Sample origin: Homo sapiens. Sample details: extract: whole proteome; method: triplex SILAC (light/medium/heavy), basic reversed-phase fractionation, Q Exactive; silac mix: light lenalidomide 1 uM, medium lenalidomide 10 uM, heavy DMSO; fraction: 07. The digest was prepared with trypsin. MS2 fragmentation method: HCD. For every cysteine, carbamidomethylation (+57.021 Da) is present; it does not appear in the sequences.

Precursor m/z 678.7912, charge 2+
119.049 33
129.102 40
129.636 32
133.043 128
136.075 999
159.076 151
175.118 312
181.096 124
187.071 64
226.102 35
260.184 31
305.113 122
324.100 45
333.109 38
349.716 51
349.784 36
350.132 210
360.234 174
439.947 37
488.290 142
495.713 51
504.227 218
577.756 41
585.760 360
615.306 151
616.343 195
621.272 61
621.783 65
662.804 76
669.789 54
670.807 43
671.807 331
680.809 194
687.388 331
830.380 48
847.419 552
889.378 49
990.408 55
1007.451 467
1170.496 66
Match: DAYCCAQQGKR
P(correct): 0.99
Chemical formula: C53H85N19O19S2
Cleavages seen: 9 of 10
Taxon: Homo sapiens
Residues the ladder does not order: G9-K10
Annotated peaks: 136.08 = Y immonium, 847.42 = y7, 1007.45 = y8, 585.76 = y9²⁺, 687.39 = y6, 175.12 = y1, 504.23 = y8²⁺, 350.13 = b3, 616.34 = y5, 360.23 = y3, 159.08 = a2, 488.29 = y4, 133.04 = C(cam) immonium, 1170.50 = y9, 187.07 = b2, 621.27 = y10²⁺, 990.41 = y8-NH3, 669.79 = parent-H2O²⁺, 495.71 = y8-NH3²⁺, 830.38 = y7-NH3, 324.10 = YC internal